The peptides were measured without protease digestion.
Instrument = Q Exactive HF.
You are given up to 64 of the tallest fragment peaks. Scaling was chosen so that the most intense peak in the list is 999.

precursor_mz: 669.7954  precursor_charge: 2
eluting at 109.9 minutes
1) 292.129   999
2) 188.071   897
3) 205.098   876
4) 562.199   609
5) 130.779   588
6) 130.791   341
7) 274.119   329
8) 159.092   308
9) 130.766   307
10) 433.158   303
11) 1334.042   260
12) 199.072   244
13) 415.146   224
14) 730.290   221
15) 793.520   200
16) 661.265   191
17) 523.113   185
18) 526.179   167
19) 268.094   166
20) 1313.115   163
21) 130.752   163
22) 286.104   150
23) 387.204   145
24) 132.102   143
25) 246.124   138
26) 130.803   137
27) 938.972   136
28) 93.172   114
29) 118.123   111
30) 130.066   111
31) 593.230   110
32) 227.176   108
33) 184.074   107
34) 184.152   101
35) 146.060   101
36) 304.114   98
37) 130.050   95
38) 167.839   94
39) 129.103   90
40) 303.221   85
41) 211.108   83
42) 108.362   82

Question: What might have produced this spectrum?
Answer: [Acetyl]-SSSEEVSWISW [99%]

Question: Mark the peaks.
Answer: 130.050 b1, 159.092 Imm-W, 199.072 b2-H2O, 205.098 y1, 274.119 y2-H2O, 286.104 b3-H2O, 292.129 y2, 304.114 b3, 387.204 y3-H2O, 415.146 b4-H2O, 433.158 b4, 562.199 b5, 661.265 b6, 730.290 b7-H2O

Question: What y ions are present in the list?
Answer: y1 and y2.

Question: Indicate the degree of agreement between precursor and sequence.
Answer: Theoretical m/z 669.7961; mass error -1.0 ppm.

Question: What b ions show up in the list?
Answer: b1, b3, b4, b5 and b6.

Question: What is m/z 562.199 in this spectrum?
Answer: The annotation at m/z 562.199 is b5, which stands for the first 5 residues (SSSEE), charge 1+.